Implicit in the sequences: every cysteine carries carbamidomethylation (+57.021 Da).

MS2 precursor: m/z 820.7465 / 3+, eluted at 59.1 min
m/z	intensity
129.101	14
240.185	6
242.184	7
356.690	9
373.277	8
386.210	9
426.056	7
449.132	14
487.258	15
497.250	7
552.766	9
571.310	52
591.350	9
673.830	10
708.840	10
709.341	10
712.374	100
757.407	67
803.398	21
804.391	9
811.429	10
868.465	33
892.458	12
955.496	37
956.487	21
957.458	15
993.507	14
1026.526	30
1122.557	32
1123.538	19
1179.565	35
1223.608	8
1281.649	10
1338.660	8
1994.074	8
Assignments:
356.69: y_7^2
386.21: y_4
487.26: y_5
497.25: b_10^2
552.77: b_11-H2O^2
673.83: b_14-NH3^2
708.84: b_15-H2O^2
709.34: b_15-NH3^2
712.37: y_7
803.40: b_8-H2O
804.39: b_8-NH3
811.43: y_8
868.47: y_9
892.46: b_9
955.50: y_10
993.51: b_10
1026.53: y_11
1122.56: b_11
1179.57: b_12
1281.65: y_14
1338.66: y_15
Sequences that fit:
  RPAPAQEAATEGPSAASGVPQTGPGR [strong]
Modified residues: none
Calculated mass: 2459.2153 Da
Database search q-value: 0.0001
Source protein: Melanoma-associated antigen D4 (MAGED4, Q96JG8)
Position in protein: 254-279
Species: Homo sapiens
Neutral mass: 2459.218 Da
Stretches of unproven order: R1-A9, P13-A15, P20-Q21, G23-R26

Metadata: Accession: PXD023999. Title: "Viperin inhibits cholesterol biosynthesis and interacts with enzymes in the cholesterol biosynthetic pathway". Source species: Homo sapiens. Sample conditions: strain: HEK293T; material: cells; genotype: 3x-FLAG-viperin overexpression; treatment: anti-FLAG pull-down; extract: anti-FLAG immunoprecipitation. Proteins were cut into peptides with trypsin. Peptides were fragmented with HCD and the spectra were recorded on Orbitrap Fusion.